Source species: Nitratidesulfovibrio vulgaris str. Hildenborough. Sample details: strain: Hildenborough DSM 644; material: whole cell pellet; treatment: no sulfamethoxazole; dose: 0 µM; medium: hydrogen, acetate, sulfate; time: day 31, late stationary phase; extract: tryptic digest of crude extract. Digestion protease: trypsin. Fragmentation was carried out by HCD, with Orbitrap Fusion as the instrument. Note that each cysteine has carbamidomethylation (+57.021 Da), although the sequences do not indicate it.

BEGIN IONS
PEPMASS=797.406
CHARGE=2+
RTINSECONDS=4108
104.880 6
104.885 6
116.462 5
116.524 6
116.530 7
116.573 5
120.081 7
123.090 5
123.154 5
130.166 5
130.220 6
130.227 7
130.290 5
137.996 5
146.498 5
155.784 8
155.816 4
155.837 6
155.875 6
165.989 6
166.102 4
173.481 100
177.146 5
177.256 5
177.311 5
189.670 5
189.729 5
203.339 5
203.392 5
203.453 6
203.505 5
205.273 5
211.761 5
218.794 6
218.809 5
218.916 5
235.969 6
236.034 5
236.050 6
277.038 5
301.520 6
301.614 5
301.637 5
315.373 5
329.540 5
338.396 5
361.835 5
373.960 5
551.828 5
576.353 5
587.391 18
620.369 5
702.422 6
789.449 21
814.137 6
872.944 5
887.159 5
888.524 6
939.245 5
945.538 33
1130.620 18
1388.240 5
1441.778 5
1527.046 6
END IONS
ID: VGFCGQGVSN[+0.9840]SVILR
Certainty: strong, 90%
PTMs: deamidation on N10; Chemical formula: C68H112N20O22S; Share of listed intensity explained: 22%; Source protein: Phosphoenolpyruvate synthase (DVU_1833, Q72B07); Protein positions: 1025-1039; Precursor neutral mass: 1592.797 Da
Fragment assignments:
- imm(F), 120.081
- y5, 587.391
- y6, 702.422
- y7, 789.449
- y8, 888.524
- y9, 945.538
- y11, 1130.620